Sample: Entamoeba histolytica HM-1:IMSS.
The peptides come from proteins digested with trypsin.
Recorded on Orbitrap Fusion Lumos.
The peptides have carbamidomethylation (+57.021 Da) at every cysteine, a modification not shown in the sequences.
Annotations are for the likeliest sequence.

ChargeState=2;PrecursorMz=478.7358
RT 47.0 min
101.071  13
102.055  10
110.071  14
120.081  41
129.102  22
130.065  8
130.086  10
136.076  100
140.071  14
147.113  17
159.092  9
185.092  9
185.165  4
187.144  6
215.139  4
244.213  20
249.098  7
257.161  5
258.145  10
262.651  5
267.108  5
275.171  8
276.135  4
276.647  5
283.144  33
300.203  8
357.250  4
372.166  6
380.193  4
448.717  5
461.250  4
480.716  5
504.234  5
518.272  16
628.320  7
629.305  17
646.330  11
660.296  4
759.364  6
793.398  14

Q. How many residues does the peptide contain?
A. It contains 7 residues.

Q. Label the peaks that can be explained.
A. immonium Q (101.071), immonium F (120.081), y1-H2O (129.102), y1-NH3 (130.086), immonium Y (136.076), y1 (147.113), immonium W (159.092), y2-H2O (257.161), y2-NH3 (258.145), y2 (275.171), FQ internal (276.135), a2 (283.144), QGW internal (372.166), y3 (461.250), y4 (518.272), y5-NH3 (629.305), y5 (646.330), y6 (793.398)

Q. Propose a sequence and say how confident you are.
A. YFQGWQK (99%)